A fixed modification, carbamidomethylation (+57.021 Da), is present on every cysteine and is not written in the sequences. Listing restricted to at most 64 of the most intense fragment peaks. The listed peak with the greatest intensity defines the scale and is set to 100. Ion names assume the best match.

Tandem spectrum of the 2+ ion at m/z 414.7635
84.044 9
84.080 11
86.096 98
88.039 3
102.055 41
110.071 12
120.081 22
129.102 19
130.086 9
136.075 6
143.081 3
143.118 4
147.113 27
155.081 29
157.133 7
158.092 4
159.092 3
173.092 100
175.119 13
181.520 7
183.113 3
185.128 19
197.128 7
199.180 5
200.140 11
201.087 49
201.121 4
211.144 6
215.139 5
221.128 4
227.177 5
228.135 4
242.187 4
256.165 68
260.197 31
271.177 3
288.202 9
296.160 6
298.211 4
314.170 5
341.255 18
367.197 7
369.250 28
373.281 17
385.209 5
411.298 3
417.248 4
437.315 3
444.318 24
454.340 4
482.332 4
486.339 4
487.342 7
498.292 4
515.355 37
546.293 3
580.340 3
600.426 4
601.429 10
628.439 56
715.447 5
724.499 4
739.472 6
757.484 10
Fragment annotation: y(1)+ 147.113, y(2)+ 260.197, y(3)+ 373.281, y(4)+ 444.318, y(5)+ 515.355, y(6)+ 628.439, y(7)+ 757.484, b(2)+ 201.087, b(3)+ 314.170, b(4)+ 385.209, y(1)-H2O+ 129.102, y(1)-NH3+ 130.086, y(2)-H2O+ 242.187, y(7)-H2O+ 739.472, b(3)-H2O+ 296.160, b(4)-H2O+ 367.197, a(2)+ 173.092, internal AA 143.081, internal LA-CO 157.133, internal LA 185.128, internal LL-CO 199.180, internal LL 227.177, internal LAA 256.165, internal ALL 298.211, internal LAAL 369.250, Imm-E-H2O 84.044, Imm-K-NH3 84.080, Imm-L/I 86.096, Imm-E 102.055
Proposed peptides: {"AELAALLK": 0.99}
Mods: none
Elemental formula: C38H69N9O11
Precursor error: +1.0 ppm
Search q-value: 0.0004
Taxon: Toxoplasma gondii
Stretches of unproven order: none

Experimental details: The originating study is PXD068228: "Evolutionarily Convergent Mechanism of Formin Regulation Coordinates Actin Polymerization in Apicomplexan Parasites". Organism(s): Toxoplasma gondii ME49. Sample conditions: strain: ME49; extract: in-gel tryptic digest. The protein sample was treated with trypsin for digestion. For these measurements the instrument was Orbitrap Eclipse.